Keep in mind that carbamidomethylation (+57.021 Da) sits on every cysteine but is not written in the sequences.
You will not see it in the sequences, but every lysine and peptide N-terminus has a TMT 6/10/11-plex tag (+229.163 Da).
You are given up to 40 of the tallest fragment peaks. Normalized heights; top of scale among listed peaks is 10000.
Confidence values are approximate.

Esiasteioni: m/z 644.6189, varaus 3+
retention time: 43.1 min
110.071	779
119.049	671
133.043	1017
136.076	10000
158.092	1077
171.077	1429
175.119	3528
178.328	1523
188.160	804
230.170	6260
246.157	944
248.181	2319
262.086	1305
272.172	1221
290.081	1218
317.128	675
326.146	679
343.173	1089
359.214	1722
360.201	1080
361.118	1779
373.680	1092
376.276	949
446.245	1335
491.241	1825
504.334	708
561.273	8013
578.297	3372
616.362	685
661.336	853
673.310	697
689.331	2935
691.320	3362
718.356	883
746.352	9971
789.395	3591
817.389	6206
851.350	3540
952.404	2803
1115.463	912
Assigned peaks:
175.119,y1
246.157,y2
360.201,y3
491.241,y4
691.320,y6
851.350,y7
952.404,y8
1115.463,y9
359.214,b1
446.245,b2
561.273,b3
689.331,b4
746.352,b5
817.389,b6
158.092,y1-NH3
343.173,y3-NH3
673.310,y6-H2O
661.336,a4
718.356,a5
789.395,a6
262.086,int(TC)
290.081,int(CE)
317.128,int(AMN)
361.118,int(CEA)
133.043,imm(C(cam))
136.076,imm(Y)
230.170,tag ion
Best candidate: ESDQGAYTCEAMNAR, probability 0.99
Modifications: only the fixed ones; Theoretical neutral mass: 1930.8352 Da; Explained intensity: 83%; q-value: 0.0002; Protein match: Basement membrane-specific heparan sulfate proteoglycan core protein (HSPG2, P98160); Organism: Homo sapiens; Residues whose order the peaks leave open: E10-A11

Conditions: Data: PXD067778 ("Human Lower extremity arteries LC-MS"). Source species: Homo sapiens. Sample conditions: material: lower extremity artery. Proteins were subjected to digestion with trypsin. These are HCD spectra acquired on TripleTOF 5600.